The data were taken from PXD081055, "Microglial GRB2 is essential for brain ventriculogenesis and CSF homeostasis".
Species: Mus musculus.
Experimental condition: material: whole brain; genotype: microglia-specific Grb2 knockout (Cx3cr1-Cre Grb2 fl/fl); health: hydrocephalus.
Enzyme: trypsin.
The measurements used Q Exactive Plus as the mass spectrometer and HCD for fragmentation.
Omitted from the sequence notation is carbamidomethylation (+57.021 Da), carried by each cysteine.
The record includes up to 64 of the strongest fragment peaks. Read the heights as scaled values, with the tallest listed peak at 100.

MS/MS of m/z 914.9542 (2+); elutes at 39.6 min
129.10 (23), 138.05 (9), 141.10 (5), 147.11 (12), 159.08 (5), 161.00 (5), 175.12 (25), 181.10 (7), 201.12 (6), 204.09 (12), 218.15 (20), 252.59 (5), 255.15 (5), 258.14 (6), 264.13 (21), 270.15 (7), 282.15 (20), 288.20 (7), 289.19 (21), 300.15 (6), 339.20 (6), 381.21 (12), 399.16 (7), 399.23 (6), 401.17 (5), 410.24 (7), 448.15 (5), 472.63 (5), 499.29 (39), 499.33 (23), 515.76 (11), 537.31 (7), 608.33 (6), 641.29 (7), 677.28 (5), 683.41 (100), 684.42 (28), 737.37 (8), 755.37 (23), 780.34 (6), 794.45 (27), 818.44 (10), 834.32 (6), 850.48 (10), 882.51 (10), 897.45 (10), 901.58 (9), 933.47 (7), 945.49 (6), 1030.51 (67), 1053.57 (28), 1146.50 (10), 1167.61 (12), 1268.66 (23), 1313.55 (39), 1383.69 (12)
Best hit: LSSSADTNGNAQPSPLAAK
Probability: 0.99
Formula: C75H125N23O30 | Calculated mass: 1827.8963 Da | Precursor error: -1.3 ppm | Cleavages seen: 11 of 18 | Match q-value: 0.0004 | Taxon: Mus musculus | Observed mass: 1827.894 Da | Residues whose order the peaks leave open: L1-S2, S3-A5, G9-N10, A11-Q12, P13-S14, P15-L16
Identified fragments:
m/z 129.10: y1-H2O
m/z 147.11: y1
m/z 159.08: internal SA
m/z 201.12: b2
m/z 218.15: y2
m/z 264.13: internal PSP-H2O
m/z 270.15: b3-H2O
m/z 282.15: internal PSP
m/z 289.19: y3
m/z 499.33: y5
m/z 537.31: internal PSPLAA
m/z 683.41: y7
m/z 794.45: y8-NH3
m/z 882.51: y9
m/z 1053.57: y11
m/z 1146.50: b12
m/z 1167.61: y12
m/z 1268.66: y13
m/z 1313.55: b14-NH3
m/z 1383.69: y14